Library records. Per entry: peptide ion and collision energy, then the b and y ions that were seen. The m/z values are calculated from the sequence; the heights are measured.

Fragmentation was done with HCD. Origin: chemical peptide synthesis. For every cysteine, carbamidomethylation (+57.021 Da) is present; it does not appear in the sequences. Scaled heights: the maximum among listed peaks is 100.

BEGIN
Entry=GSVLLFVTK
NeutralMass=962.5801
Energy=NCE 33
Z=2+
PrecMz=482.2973
145.061  12 (b2)
147.113  17 (y1)
244.129  18 (b3)
248.160  60 (y2)
347.229  33 (y3)
357.213  9 (b4)
360.736  1 (y6(2+))
470.297  1 (b5)
494.297  58 (y4)
607.381  98 (y5)
720.465  100 (y6)
819.534  16 (y7)
END

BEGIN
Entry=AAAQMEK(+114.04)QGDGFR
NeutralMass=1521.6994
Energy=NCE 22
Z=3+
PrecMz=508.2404
143.081  30 (b2)
175.119  2 (y1)
214.119  11 (b3)
322.187  1 (y2)
340.162  5 (y6(2+))
342.177  9 (b4)
379.209  10 (y3)
422.703  3 (b7(2+))
461.230  27 (y7(2+))
473.218  6 (b5)
486.732  6 (b8(2+))
494.236  7 (y4)
515.243  1 (b9(2+))
525.752  12 (y8(2+))
551.257  43 (y5)
572.756  2 (b10(2+))
591.272  48 (y9(2+))
602.260  6 (b6)
655.301  26 (y10(2+))
679.316  17 (y6)
690.820  100 (y11(2+))
726.338  16 (y12(2+))
844.398  4 (b7)
921.454  4 (y7)
1050.496  3 (y8)
1181.537  4 (y9)
END

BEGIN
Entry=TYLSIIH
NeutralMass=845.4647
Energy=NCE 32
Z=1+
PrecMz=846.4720
156.077  100 (y1)
265.118  78 (b2)
269.161  99 (y2)
378.202  38 (b3)
382.245  12 (y3)
465.234  52 (b4)
469.277  19 (y4)
578.318  12 (b5)
582.361  12 (y5)
END

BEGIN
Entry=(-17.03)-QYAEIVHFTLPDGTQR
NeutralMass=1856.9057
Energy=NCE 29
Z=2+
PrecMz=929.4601
175.119  11 (y1)
275.103  3 (b2)
303.178  3 (y2)
346.140  30 (b3)
404.225  2 (y3)
461.247  98 (y4)
475.182  100 (b4)
576.274  4 (y5)
586.296  74 (y10(2+))
588.266  64 (b5)
635.831  21 (y11(2+))
673.326  100 (y6)
687.335  19 (b6)
692.373  11 (y12(2+))
756.894  4 (y13(2+))
786.410  32 (y7)
792.412  4 (y14(2+))
824.394  52 (b7)
887.458  83 (y8)
971.462  26 (b8)
1034.526  99 (y9)
1072.510  19 (b9)
1171.585  92 (y10)
1185.594  16 (b10)
1270.654  33 (y11)
1383.738  3 (y12)
1397.674  12 (b12)
END

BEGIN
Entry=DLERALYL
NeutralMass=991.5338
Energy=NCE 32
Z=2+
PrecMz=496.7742
132.102  39 (y1)
229.118  5 (b2)
257.635  1 (b4(2+))
293.153  4 (b5(2+))
295.165  28 (y2)
514.262  14 (b4)
585.299  39 (b5)
635.388  9 (y5)
698.383  100 (b6)
764.430  38 (y6)
861.446  50 (b7)
END

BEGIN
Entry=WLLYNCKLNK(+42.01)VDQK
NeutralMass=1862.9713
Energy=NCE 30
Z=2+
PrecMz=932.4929
147.113  10 (y1)
275.171  46 (y2)
300.171  100 (b2)
390.198  39 (y3)
413.255  27 (b3)
489.267  14 (y4)
576.318  5 (b4)
587.816  4 (y9(2+))
644.838  8 (y10(2+))
659.372  13 (y5)
690.361  5 (b5)
726.369  26 (y11(2+))
773.415  26 (y6)
782.911  44 (y12(2+))
795.411  2 (b12(2+))
839.453  13 (y13(2+))
886.499  23 (y7)
978.487  2 (b7)
1014.594  13 (y8)
1091.571  9 (b8)
1174.625  16 (y9)
1205.614  7 (b9)
1288.668  33 (y10)
1375.719  5 (b10)
1451.731  25 (y11)
1474.787  4 (b11)
1564.815  14 (y12)
1589.814  13 (b12)
END

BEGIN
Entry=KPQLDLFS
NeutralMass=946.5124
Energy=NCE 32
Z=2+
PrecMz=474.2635
106.050  34 (y1)
226.155  10 (b2)
253.118  15 (y2)
354.214  3 (b3)
467.298  7 (b4)
582.325  34 (b5)
695.409  100 (b6)
842.477  19 (b7)
END

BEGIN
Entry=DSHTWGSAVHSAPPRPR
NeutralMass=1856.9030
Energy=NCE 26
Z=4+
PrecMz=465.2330
175.119  8 (y1)
203.066  3 (b2)
272.172  4 (y2)
306.507  59 (y8(3+))
311.693  11 (y5(2+))
339.530  14 (y9(3+))
340.125  12 (b3)
347.211  11 (y6(2+))
363.209  3 (y10(3+))
390.727  63 (y7(2+))
392.220  6 (y11(3+))
411.227  14 (y12(3+))
441.173  13 (b4)
459.257  100 (y8(2+))
473.253  24 (y13(3+))
506.936  25 (y14(3+))
508.791  20 (y9(2+))
539.739  7 (b10(2+))
544.310  9 (y10(2+))
552.622  12 (y15(3+))
587.826  9 (y11(2+))
616.336  65 (y12(2+))
622.378  3 (y5)
627.252  5 (b5)
684.274  5 (b6)
709.376  5 (y13(2+))
771.306  4 (b7)
780.448  3 (y7)
842.343  19 (b8)
941.411  10 (b9)
END